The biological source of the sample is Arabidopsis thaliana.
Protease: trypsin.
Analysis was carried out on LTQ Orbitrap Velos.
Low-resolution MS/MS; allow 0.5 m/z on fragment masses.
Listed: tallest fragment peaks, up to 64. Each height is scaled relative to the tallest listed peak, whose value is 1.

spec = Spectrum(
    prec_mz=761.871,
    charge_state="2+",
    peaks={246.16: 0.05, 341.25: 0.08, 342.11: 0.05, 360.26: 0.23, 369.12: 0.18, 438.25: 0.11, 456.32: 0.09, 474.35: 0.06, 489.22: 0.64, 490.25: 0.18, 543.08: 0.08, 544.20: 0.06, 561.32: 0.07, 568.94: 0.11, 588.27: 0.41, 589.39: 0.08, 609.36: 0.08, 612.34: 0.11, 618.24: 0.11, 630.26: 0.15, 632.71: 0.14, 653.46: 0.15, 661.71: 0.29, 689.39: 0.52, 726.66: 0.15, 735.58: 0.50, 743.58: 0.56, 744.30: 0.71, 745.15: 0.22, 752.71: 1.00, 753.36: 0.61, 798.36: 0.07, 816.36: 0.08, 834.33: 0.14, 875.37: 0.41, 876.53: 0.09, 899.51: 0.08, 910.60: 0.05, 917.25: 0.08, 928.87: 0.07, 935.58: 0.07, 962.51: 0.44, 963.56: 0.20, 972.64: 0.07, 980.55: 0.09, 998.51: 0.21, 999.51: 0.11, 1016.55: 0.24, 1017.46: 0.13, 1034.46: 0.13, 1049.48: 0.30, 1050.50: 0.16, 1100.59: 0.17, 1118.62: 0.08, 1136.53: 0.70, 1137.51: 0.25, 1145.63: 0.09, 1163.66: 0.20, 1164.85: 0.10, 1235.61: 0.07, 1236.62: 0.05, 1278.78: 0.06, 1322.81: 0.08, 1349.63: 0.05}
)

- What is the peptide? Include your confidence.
  SLSVSSSDATVENAR (confidence 99%)

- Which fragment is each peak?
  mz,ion
246.16,y2
360.26,y3
369.12,b4-H2O
438.25,y8^2
456.32,b5-H2O
474.35,b5
489.22,y4
490.25,y4 13C
561.32,b6
568.94,y11^2
588.27,y5
589.39,y5 13C
618.24,y12^2
630.26,b7-H2O
689.39,y6
752.71,precursor-H2O^2
816.36,b9-H2O
834.33,b9
875.37,y8
876.53,y8 13C
935.58,b10
962.51,y9
963.56,y9 13C
1016.55,b11-H2O
1017.46,b11-H2O 13C
1034.46,b11
1049.48,y10
1050.50,y10 13C
1136.53,y11
1137.51,y11 13C
1145.63,b12-H2O
1163.66,b12
1164.85,b12 13C
1235.61,y12
1236.62,y12 13C

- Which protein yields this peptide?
  PWWP domain-containing protein 1 (PDP1, F4K4D6), residues 680 to 694 (other genes whose proteins hold it: 4).